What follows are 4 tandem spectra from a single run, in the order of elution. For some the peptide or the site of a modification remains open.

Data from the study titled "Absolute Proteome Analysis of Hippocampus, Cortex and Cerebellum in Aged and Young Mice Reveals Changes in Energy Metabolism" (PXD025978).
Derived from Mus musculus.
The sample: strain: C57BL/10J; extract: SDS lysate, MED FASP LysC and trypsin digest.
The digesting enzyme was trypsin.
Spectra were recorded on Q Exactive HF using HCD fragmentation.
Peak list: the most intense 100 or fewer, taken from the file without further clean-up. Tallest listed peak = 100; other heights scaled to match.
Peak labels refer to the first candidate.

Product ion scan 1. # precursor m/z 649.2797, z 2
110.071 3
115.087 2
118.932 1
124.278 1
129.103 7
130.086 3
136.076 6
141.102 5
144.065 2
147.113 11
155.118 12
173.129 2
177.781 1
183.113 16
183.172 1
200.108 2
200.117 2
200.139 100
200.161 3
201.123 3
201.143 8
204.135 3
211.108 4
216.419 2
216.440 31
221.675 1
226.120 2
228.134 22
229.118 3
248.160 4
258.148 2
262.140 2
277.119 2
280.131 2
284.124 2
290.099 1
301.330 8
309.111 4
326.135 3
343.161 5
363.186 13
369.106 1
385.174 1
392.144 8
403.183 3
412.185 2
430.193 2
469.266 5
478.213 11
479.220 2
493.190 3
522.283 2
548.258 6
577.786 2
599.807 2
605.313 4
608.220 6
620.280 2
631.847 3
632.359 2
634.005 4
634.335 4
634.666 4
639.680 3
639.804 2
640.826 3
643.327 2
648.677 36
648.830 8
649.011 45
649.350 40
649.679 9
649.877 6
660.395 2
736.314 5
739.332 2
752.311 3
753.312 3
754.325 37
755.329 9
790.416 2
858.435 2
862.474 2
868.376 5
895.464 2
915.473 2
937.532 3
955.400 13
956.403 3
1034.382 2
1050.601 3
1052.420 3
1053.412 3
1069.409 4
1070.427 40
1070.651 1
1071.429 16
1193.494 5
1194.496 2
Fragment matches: y1-H2O at 129.103, y1-NH3 at 130.086, imm Y at 136.076, y1 at 147.113, a2 at 200.139, ID-CO internal at 201.123, a2 iso1 at 201.143, b2-NH3 at 211.108, b2 at 228.134, ID internal at 229.118, y2 at 262.140, P(+15.99)Y internal at 277.119, b3-NH3 at 326.135, b3 at 343.161, y3 at 363.186, P(+15.99)YD internal at 392.144, b4-H2O at 412.185, b4 at 430.193, y4 at 478.213, y4 iso1 at 479.220, P(+15.99)YDT internal at 493.190, P(+15.99)YDTD internal at 608.220, y6-H2O at 736.314, y6 at 754.325, y6 iso1 at 755.329, y7 at 868.376, y8 at 955.400, y8 iso1 at 956.403, y9-H2O at 1052.420, y9 at 1070.427, y9 iso1 at 1071.429
Best candidate: NIDSNP(+15.99)YDTDK (moderate, 75%); else anything else (very weak, 25%)

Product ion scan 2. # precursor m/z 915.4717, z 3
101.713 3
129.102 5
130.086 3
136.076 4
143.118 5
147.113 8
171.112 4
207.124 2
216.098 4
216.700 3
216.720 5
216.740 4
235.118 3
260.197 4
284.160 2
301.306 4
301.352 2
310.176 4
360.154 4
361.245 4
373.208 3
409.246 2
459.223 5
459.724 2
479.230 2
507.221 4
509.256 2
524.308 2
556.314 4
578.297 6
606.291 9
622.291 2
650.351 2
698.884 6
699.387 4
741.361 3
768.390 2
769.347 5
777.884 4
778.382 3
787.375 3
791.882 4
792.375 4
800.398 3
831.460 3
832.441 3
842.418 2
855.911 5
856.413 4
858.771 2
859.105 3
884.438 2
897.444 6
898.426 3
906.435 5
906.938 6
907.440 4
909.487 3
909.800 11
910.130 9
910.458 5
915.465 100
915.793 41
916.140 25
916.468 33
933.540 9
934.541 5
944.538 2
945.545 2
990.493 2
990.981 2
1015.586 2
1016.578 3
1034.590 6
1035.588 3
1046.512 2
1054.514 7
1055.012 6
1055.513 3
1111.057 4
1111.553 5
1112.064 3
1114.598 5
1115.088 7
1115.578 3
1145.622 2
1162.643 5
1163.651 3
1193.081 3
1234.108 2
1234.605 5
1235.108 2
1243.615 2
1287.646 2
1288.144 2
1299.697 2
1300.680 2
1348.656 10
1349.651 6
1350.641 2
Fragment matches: y1-H2O at 129.102, y1-NH3 at 130.086, imm Y at 136.076, a2 at 143.118, y1 at 147.113, b2 at 171.112, PH-CO internal at 207.124, SQ internal at 216.098, PH internal at 235.118, y2 at 260.197, y3 at 361.245, y4 at 524.308, y11²⁺ at 650.351, y12²⁺ at 698.884, y12²⁺ iso1 at 699.387, b14²⁺ at 791.882, b15²⁺ at 855.911, b15²⁺ iso1 at 856.413, y22³⁺ at 858.771, y22³⁺ iso1 at 859.105, b16-H2O²⁺ at 897.444, b16²⁺ at 906.435, b16²⁺ iso1 at 906.938, b16²⁺ iso2 at 907.440, precursor-NH3³⁺ at 909.800, precursor-NH3³⁺ iso1 at 910.130, precursor-NH3³⁺ iso2 at 910.458, precursor³⁺ at 915.465, precursor³⁺ iso1 at 915.793, y8 at 933.540, y8 iso1 at 934.541, b18²⁺ at 990.493, y9-H2O at 1016.578, y9 at 1034.590, y9 iso1 at 1035.588, b19²⁺ at 1054.514, b19²⁺ iso1 at 1055.012, b19²⁺ iso2 at 1055.513, b20²⁺ at 1111.057, b20²⁺ iso1 at 1111.553, b20²⁺ iso2 at 1112.064, y19²⁺ at 1114.598, y10-NH3 at 1145.622, y10 at 1162.643, y10 iso1 at 1163.651, b22-H2O²⁺ at 1234.108, b11 at 1234.605, y22²⁺ at 1287.646, y22²⁺ iso1 at 1288.144, y11 at 1299.697, b12 at 1348.656, b12 iso1 at 1349.651
Best candidate: GISQMPLRYGMNPHQTPAQLYTLK (very strong, 99%)
Chemical formula: C122H194N34O34S2 | Calculated monoisotopic mass: 2743.3938 Da

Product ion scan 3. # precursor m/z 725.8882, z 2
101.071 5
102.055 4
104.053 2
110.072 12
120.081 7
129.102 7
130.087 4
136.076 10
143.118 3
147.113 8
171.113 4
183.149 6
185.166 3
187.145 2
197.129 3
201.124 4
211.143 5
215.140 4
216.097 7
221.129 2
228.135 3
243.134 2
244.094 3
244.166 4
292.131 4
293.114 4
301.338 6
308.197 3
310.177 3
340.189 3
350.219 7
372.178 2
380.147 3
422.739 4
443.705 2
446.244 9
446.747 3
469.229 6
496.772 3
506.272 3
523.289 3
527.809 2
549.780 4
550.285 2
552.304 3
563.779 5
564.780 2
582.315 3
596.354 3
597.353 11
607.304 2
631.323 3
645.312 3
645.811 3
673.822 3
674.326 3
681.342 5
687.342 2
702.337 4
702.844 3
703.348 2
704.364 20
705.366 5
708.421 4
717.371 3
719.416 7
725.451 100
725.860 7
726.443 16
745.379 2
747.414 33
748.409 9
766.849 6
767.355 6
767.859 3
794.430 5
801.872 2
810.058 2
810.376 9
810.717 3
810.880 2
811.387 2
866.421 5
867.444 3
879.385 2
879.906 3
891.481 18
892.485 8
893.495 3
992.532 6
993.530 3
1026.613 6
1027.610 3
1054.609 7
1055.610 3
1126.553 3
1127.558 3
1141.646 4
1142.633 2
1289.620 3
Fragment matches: imm Q at 101.071, imm F at 120.081, imm Y at 136.076, y2-H2O at 292.131, y2-NH3 at 293.114, PPL internal at 308.197, y3-NH3 at 380.147, b7²⁺ at 422.739, b4 at 506.272, PPLSQ internal at 523.289, b9²⁺ at 527.809, y5 at 607.304, y6-NH3 at 687.342, y6 at 704.364, y6 iso1 at 705.366, precursor-NH3²⁺ at 717.371, b6 at 747.414, a9 at 1026.613, a9 iso1 at 1027.610, b9 at 1054.609, b9 iso1 at 1055.610, b10 at 1141.646
Best candidate: TTFRLQPPLSQY (very strong, 99%)
Chemical formula: C67H103N17O19 | Calculated monoisotopic mass: 1449.7616 Da

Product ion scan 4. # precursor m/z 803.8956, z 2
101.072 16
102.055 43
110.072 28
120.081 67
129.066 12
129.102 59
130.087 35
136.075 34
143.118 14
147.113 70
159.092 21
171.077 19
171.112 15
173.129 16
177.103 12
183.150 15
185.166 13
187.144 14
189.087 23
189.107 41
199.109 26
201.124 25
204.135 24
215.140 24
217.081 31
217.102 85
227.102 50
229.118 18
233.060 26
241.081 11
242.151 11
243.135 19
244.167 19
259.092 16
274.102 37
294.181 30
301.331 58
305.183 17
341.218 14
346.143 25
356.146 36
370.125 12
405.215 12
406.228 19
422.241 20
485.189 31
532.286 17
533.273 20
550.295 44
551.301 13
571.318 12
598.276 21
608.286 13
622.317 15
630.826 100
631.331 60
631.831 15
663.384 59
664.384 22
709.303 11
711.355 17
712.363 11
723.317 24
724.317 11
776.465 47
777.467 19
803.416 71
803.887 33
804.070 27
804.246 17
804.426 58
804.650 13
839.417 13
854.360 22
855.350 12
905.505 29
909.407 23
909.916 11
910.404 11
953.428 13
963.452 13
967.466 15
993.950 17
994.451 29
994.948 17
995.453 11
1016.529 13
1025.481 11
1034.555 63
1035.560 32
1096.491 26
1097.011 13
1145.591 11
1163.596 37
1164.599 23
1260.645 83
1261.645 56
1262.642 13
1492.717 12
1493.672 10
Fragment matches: imm Q at 101.072, imm E at 102.055, imm F at 120.081, y1-H2O at 129.102, y1-NH3 at 130.087, y1 at 147.113, a2 at 189.107, EP-CO internal at 199.109, EL-CO internal at 215.140, b2 at 217.102, EP internal at 227.102, CE internal at 233.060, EE-H2O internal at 241.081, LQ internal at 242.151, EL internal at 243.135, EE internal at 259.092, y2 at 294.181, b3 at 346.143, EPE internal at 356.146, y3-NH3 at 405.215, y3 at 422.241, EPEE internal at 485.189, y4-H2O at 532.286, y4-NH3 at 533.273, y4 at 550.295, y4 iso1 at 551.301, PEEEL internal at 598.276, y10-NH3²⁺ at 622.317, y10²⁺ at 630.826, y10²⁺ iso1 at 631.331, y10²⁺ iso2 at 631.831, y5 at 663.384, y5 iso1 at 664.384, PEEELL internal at 711.355, PEEELL internal iso1 at 712.363, y6 at 776.465, y6 iso1 at 777.467, y7 at 905.505, y8-H2O at 1016.529, y8 at 1034.555, y8 iso1 at 1035.560, y9-H2O at 1145.591, y9 at 1163.596, y9 iso1 at 1164.599, y10 at 1260.645, y10 iso1 at 1261.645, y10 iso2 at 1262.642, y12 at 1492.717
Best candidate: LCEPEEELLQQFK selected as M+1 (very strong, 99%)
Chemical formula: C71H112N16O24S | Calculated monoisotopic mass: 1604.7756 Da